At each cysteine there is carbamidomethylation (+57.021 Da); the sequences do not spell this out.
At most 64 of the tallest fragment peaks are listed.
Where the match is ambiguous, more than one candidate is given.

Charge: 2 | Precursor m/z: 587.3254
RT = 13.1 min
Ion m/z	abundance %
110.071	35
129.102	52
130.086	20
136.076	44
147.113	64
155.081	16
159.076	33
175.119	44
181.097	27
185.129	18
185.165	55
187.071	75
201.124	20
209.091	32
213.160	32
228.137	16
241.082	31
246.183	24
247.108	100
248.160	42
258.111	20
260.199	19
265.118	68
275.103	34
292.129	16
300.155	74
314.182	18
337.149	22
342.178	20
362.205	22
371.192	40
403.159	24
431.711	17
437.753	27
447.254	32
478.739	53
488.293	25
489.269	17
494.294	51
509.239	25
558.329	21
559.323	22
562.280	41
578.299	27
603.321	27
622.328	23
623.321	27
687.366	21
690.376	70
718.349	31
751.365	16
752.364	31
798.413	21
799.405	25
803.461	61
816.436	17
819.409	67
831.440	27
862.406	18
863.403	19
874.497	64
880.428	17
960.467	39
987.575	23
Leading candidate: GELALKDAQTK (prob. 0.99)
Elemental formula: C50H88N14O18
Calculated monoisotopic mass: 1172.6401 Da
Precursor mass error: -3.3 ppm
Share of listed intensity explained: 36%
Cleavages seen: 8 of 10
From protein: Keratin, type II cytoskeletal 78 (KRT78, A6QNX5)
Precursor neutral mass: 1172.636 Da
Peak assignments:
| m/z | ion |
|---|---|
| 129.102 | y1-18 |
| 130.086 | y1-17 |
| 147.113 | y1 |
| 159.076 | a2 |
| 187.071 | b2 |
| 248.160 | y2 |
| 300.155 | b3 |
| 371.192 | b4 |
| 437.753 | y8^2 |
| 447.254 | y4 |
| 494.294 | y9^2 |
| 562.280 | y5 |
| 690.376 | y6 |
| 803.461 | y7 |
| 874.497 | y8 |
| 987.575 | y9 |

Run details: This one is from Bos taurus. The sample: strain: Holstein; material: rumen epithelium. Enzyme used for proteolysis: trypsin. The instrument was Q Exactive HF, and the fragmentation method was HCD.